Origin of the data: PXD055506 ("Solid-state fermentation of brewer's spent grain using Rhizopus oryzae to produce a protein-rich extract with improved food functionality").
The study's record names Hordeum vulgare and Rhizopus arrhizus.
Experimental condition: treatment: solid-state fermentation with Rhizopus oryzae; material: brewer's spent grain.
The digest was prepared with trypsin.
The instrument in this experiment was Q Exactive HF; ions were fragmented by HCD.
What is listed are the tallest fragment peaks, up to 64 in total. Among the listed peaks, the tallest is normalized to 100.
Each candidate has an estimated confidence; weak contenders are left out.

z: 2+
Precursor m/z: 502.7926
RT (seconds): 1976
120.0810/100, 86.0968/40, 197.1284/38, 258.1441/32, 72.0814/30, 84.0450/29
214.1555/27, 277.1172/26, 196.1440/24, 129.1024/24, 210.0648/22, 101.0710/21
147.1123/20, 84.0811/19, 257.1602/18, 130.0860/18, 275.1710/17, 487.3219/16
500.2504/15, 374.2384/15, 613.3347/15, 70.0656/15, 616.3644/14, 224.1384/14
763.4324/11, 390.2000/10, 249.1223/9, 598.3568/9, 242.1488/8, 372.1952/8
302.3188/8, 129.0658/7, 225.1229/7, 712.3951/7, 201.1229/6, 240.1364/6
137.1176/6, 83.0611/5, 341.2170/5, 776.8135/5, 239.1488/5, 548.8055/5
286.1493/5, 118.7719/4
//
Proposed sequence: QLFELVQK
Assignment confidence: almost certain
Mods: none
Calculated mass: 1003.5702 Da
Intensity explained: 77%
Bond coverage: 6 of 7
Measured neutral mass: 1003.571 Da
Order not fixed by the main ion series: Q1-L2
Peaks accounted for: 147.11 = y1 | 275.17 = y2 | 374.24 = y3 | 487.32 = y4 | 616.36 = y5 | 763.43 = y6 | 242.15 = b2 | 129.10 = y1-H2O | 130.09 = y1-NH3 | 257.16 = y2-H2O | 258.14 = y2-NH3 | 598.36 = y5-H2O | 224.14 = b2-H2O | 225.12 = b2-NH3 | 500.25 = b4-H2O | 613.33 = b5-H2O | 712.40 = b6-H2O | 101.07 = a1 | 214.16 = a2 | 249.12 = int FE-CO | 277.12 = int FE | 341.22 = int LVQ | 390.20 = int LFE | 72.08 = immonium V | 84.05 = immonium E-H2O | 84.08 = immonium K-NH3 | 86.10 = immonium L/I | 120.08 = immonium F